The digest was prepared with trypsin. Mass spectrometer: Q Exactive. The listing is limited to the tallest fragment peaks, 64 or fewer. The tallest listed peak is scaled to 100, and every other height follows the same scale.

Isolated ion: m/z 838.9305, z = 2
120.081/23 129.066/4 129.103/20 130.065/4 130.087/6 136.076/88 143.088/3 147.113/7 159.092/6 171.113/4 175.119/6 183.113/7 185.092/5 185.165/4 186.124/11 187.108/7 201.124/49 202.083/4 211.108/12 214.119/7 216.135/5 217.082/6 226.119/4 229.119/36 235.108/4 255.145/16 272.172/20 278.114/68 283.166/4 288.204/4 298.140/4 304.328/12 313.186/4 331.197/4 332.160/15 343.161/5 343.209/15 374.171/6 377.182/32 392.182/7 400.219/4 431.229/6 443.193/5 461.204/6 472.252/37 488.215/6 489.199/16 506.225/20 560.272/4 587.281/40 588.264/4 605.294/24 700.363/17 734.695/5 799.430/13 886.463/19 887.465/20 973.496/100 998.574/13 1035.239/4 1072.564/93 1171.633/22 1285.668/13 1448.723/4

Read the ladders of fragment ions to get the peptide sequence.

The precursor ion (m/z 838.9305, charge 2+) has a neutral mass of 1675.846 Da.

y ladder (C-terminus first), start = water + proton (19.018):
y1 175.119: +156.101 = R
y2 272.172: +97.053 = P
y3 343.209: +71.037 = A
y4 472.252: +129.043 = E
y5 587.281: +115.029 = D
y6 700.363: +113.082 = L/I
y7 799.430: +99.067 = V
y8 886.463: +87.033 = S
y9 973.496: +87.033 = S
y10 1072.564: +99.068 = V
y11 1171.633: +99.069 = V
y12 1285.668: +114.035 = N
MH+ - last y ion: 391.19 = an unassigned stretch

In the b series, reading runs from the N-terminus and begins at a proton (1.007):
b2 229.119: +228.112 = a gap that fits D + L/I, or E + V, or M + P (order open)
b3 392.182: +163.063 = Y
b4 506.225: +114.043 = N
b5 605.294: +99.069 = V

That gives <228.112>YNVVSSVLDEAPR; these steps do not settle the rest. L stands for leucine or isoleucine, which have the same mass.

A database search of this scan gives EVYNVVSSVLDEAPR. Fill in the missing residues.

The gap of 228.112 is EV, calculated 228.111.
Peptide mass: 1675.842 Da (calculated).

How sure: near certain
Annotated peaks: 175.119 -> y1, 272.172 -> y2, 343.209 -> y3, 472.252 -> y4, 587.281 -> y5, 700.363 -> y6, 799.430 -> y7, 400.219 -> y7²⁺, 886.463 -> y8, 973.496 -> y9, 1072.564 -> y10, 1171.633 -> y11, 1285.668 -> y12, 229.119 -> b2, 392.182 -> b3, 506.225 -> b4, 605.294 -> b5, 255.145 -> y2-NH3, 211.108 -> b2-H2O, 374.171 -> b3-H2O, 488.215 -> b4-H2O, 489.199 -> b4-NH3, 588.264 -> b5-NH3, 201.124 -> a2, 186.124 -> internal-NV-CO, 187.108 -> internal-VS, 214.119 -> internal-NV, 278.114 -> internal-YN, 298.140 -> internal-EAP, 313.186 -> internal-NVV, 377.182 -> internal-VYN, 136.076 -> imm. Y, 887.465 -> y8+i